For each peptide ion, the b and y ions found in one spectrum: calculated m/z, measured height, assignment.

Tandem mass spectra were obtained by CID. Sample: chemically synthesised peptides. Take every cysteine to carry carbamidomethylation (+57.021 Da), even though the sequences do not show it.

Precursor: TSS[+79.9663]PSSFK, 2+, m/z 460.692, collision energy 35
147.113  9 y1, 189.087  46 b2,
234.626  20 y4^2, 283.153  3 y5^2,
294.181  12 y2, 356.085  20 b3,
366.652  29 y6^2, 381.213  29 y3,
410.168  34 y7^2, 468.245  11 y4,
540.170  4 b5, 565.298  93 y5,
627.202  2 b6, 732.296  100 y6,
774.271  5 b7, 819.328  16 y7

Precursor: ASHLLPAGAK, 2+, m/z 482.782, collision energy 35
275.171  1 y3, 278.676  6 y6^2,
296.135  13 b3, 346.208  1 y4,
403.748  100 y8^2, 409.219  14 b4,
443.261  21 y5, 447.264  11 y9^2,
522.303  10 b5, 556.345  34 y6,
669.429  34 y7, 806.488  2 y8,
818.452  3 b9

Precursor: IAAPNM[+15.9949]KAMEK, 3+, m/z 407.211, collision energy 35
147.113  4 y1, 185.128  17 b2,
204.102  1 y3^2, 256.166  6 b3,
276.155  5 y2, 303.668  1 y5^2,
353.218  2 b4, 371.699  4 b7^2,
377.185  2 y6^2, 434.207  3 y7^2,
467.261  1 b5, 472.738  2 b9^2,
478.233  7 y4, 482.733  54 y8^2,
518.252  100 y9^2, 537.260  2 b10^2,
553.770  63 y10^2

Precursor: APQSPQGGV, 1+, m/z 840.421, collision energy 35
297.156  3 b3, 360.188  3 y4,
384.188  6 b4, 457.241  100 y5,
481.241  6 b5, 544.273  46 y6,
609.299  17 b6, 666.321  10 b7,
672.331  12 y7, 723.342  16 b8,
769.384  19 y8

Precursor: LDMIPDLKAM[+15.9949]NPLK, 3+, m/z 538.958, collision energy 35
229.118  23 b2, 260.197  1 y2,
309.668  3 y5^2, 345.186  2 y6^2,
357.250  16 y3, 360.159  21 b3,
409.234  15 y7^2, 465.776  28 y8^2,
471.293  25 y4, 473.243  35 b4,
499.273  9 b9^2, 523.289  15 y9^2,
570.296  4 b5, 571.816  97 y10^2,
572.791  100 b10^2, 618.328  2 y5,
628.358  26 y11^2, 678.339  18 b12^2,
685.323  15 b6, 689.365  6 y6,
693.878  95 y12^2, 734.881  17 b13^2,
751.391  68 y13^2, 798.407  3 b7,
817.460  8 y7, 930.544  3 y8,
997.539  1 b9, 1142.624  2 y10